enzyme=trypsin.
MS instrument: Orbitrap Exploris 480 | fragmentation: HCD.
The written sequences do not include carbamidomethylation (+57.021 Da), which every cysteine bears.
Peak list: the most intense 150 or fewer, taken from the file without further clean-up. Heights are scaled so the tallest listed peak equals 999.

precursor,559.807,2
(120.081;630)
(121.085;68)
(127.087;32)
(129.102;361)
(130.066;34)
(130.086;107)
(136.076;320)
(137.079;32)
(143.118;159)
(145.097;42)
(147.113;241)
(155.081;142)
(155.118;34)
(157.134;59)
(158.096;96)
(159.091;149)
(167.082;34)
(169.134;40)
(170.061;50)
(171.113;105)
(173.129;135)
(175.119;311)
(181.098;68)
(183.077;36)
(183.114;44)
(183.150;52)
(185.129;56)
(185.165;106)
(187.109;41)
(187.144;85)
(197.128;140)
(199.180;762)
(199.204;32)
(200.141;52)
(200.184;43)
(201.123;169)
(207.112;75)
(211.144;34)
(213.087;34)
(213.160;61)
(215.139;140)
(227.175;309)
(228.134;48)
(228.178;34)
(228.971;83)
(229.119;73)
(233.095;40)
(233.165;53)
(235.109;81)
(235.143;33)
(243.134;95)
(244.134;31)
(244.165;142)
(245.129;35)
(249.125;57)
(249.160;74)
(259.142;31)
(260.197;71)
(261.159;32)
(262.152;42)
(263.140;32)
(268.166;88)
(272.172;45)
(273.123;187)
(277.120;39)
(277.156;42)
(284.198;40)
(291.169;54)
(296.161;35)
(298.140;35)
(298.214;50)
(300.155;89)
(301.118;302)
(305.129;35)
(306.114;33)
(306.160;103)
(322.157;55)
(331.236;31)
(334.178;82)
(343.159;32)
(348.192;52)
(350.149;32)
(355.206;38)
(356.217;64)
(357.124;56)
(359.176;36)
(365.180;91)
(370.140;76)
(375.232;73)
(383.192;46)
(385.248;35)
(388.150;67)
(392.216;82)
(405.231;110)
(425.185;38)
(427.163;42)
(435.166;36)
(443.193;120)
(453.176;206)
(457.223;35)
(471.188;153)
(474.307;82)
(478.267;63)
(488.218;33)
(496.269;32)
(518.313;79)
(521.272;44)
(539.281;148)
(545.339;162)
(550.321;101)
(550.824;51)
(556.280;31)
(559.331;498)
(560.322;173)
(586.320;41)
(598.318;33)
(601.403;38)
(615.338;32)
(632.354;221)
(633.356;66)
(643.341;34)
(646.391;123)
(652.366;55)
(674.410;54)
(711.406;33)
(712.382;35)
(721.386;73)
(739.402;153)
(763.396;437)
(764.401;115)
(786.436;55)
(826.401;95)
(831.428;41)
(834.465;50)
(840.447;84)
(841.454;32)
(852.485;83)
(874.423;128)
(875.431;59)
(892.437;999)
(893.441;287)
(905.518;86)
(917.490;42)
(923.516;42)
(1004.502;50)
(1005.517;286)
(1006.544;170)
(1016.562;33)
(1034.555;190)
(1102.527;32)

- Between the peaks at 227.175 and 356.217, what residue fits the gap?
  The gap comes to 129.042. The residue that fits is glutamate (E), residue mass 129.043.

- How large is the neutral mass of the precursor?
  That works out to 1117.599 Da: (m/z − 1.00728) × 2.

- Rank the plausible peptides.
  LLEMNLVMR (very strong, 99%)

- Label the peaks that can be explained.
  892.437: y7, 199.180: a2, 763.396: y6, 175.119: y1, 227.175: b2, 893.441: y7 13C, 1005.517: y8, 632.354: y5, 874.423: y7-H2O, 764.401: y6 13C, 405.231: y3, 306.160: y2, 518.313: y4, 633.356: y5 13C, 356.217: b3, 875.431: y7-H2O 13C, 200.184: a2 13C, 359.176: int(MNL), 228.178: b2 13C, 488.218: int(LEMN)

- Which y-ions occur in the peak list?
  y1, y2, y3, y4, y5, y6, y7 and y8.

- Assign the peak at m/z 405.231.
  The ion at m/z 405.231 is y3, corresponding to the last 3 residues (VMR), charge 1+.